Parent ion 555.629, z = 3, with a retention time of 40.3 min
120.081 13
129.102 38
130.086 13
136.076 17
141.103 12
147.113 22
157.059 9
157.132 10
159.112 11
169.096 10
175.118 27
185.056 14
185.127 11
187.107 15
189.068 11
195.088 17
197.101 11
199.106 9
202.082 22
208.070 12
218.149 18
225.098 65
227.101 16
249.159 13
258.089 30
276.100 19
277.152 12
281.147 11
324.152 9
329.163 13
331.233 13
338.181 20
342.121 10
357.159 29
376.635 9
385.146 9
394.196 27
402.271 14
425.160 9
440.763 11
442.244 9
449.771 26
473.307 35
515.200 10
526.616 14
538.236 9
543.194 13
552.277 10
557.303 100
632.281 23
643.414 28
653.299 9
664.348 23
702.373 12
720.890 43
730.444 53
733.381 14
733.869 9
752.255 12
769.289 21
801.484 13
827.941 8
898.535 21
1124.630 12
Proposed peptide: SHLVDPEILRDQSR
P(correct): 90%
Next best: none
Mods: none
Elemental formula: C70H117N23O24
Source protein: Inactive tyrosine-protein kinase PEAK1 (PEAK1, Q9H792)
Neutral mass: 1663.865 Da
Stretches of unproven order: V4-D5, P6-Q12
Identified fragments: 175.118 -> y1 +R | 557.303 -> y9^2+ | 664.348 -> y11^2+ +VD | 720.890 -> y12^2+ +L | 526.616 -> y13^3+ +H | 225.098 -> b2 +SH | 338.181 -> b3 +L | 552.277 -> b5 +VD | 702.373 -> b12^2+ | 197.101 -> a2
Probable co-eluting peptide: SNM(ox)GHPEPASGLAALAK (3+, m/z 556.28): 147.113 -> y1 | 202.082 -> b2 | 218.149 -> y2 | 331.233 -> y3 | 402.271 -> y4 | 473.307 -> y5 | 543.194 -> b5 | 643.414 -> y7 | 730.444 -> y8 | 769.289 -> b7 | 801.484 -> y9 | 898.535 -> y10 | 1124.630 -> y12

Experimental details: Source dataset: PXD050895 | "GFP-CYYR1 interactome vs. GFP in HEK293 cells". Sample source (organism): Homo sapiens. Sample conditions: strain: HEK293; material: cell lysate; extract: GFP-Trap affinity pull-down. The protease here was trypsin. For these measurements the instrument was Q Exactive HF-X and fragmentation was done by HCD.